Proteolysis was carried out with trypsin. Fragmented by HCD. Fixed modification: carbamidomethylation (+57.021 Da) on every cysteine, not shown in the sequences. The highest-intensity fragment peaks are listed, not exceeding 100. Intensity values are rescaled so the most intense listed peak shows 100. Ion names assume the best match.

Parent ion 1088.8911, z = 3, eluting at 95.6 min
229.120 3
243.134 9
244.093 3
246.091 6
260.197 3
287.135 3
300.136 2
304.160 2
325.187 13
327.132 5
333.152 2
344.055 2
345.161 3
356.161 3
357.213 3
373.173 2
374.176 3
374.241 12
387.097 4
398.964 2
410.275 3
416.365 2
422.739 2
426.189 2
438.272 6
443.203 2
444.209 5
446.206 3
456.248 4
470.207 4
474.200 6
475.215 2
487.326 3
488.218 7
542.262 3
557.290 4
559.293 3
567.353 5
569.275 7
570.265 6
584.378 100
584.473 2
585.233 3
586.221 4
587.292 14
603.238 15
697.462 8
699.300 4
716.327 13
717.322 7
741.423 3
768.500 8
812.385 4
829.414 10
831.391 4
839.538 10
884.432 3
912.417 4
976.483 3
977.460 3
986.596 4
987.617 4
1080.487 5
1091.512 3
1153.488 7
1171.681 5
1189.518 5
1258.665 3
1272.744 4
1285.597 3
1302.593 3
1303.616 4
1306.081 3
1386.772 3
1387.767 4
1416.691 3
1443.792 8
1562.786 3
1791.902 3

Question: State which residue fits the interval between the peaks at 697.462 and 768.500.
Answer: Delta = 71.038; match: alanine (A) (residue mass 71.037).

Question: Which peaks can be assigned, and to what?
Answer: y2 +LK 260.197, y3 +N 374.241, y4 +L 487.326, y5 +P 584.378, y6 +I 697.462, y7 +A 768.500, y8 +A 839.538, y9 +F 986.596, y11 +GQ 1171.681, y12 +T 1272.744, y14 +GG 1386.772, y15 +G 1443.792, b2 +EL 243.134, b3 +M 374.176, b4 +N 488.218, b5 +V 587.292, b10 1189.518, b11 +I 1302.593, b13 +LF 1562.786, y3-17 357.213, y5-17 567.353, b3-18 356.161, b4-18 470.207, b5-18 569.275, b5-17 570.265, b11-17 1285.597, a5 559.293, int(MN) 246.091, int(TGQ) 287.135, int(PLN) 325.187, int(PDN) 327.132, int(MNV) 345.161, int(IPLN) 438.272, int(PDNF) 474.200, int(PDNFE) 603.238, int(PDNFEI) 716.327, y14 M+1 1387.767

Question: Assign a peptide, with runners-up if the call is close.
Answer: ELMNVPDNFEILFMQGGGTGQFAAIPLNLK
Certainty: 0.99
Other contenders: none close

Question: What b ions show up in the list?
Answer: b2, b3, b4, b5, b10, b11 and b13.

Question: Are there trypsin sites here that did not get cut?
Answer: Count: 0.

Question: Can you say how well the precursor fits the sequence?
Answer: The calculated m/z is 1088.8859, so the error is +4.8 ppm.